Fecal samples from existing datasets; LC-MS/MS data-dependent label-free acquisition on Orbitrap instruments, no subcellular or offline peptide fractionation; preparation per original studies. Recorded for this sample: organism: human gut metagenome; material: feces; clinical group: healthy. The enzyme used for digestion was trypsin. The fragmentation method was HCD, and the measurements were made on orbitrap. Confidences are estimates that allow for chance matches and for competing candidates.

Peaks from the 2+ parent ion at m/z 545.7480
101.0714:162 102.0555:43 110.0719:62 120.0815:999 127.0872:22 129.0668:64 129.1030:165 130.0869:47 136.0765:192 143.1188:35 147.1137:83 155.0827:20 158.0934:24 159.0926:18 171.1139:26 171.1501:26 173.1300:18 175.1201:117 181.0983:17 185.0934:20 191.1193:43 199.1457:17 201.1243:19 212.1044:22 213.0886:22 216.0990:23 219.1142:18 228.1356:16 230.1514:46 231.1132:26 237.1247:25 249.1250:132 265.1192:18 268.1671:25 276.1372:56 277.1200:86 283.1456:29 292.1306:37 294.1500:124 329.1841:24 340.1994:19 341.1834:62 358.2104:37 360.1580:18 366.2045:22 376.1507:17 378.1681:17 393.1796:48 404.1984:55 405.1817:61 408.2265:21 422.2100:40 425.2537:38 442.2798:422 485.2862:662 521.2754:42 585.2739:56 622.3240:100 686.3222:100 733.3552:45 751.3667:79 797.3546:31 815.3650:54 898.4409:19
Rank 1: GAFETYQM[Oxidation]K
Assignment confidence: 99%
Alternative assignments: none
PTMs: oxidation on M8 | Chemical formula: C48H71N11O16S | Monoisotopic mass: 1089.4801 Da | Mass error: +1.2 ppm | Explained intensity: 59% | Backbone bonds with an ion: 7 of 8 | Neutral mass: 1089.481 Da | Order not shown by the fragments: G1-A2
Identified fragments: y1 147.1137, y2 294.1500, y3 422.2100, y4 585.2739, y5 686.3222, y6 815.3650, b2 129.0668, b3 276.1372, b4 405.1817, b7 797.3546, y1-H2O 129.1030, y1-NH3 130.0869, y2-CH4SO 230.1514, y2-NH3 277.1200, y3-CH4SO 358.2104, y3-H2O 404.1984, y4-CH4SO 521.2754, y5-CH4SO 622.3240, y6-CH4SO 751.3667, y7-CH4SO 898.4409, a2 101.0714, internal-AF-CO 191.1193, internal-AF 219.1142, internal-TY-CO 237.1247, internal-TY 265.1192, internal-YQ 292.1306, internal-FET-H2O 360.1580, internal-FET 378.1681, internal-TYQ 393.1796, Imm-E 102.0555, Imm-F 120.0815, Imm-Y 136.0765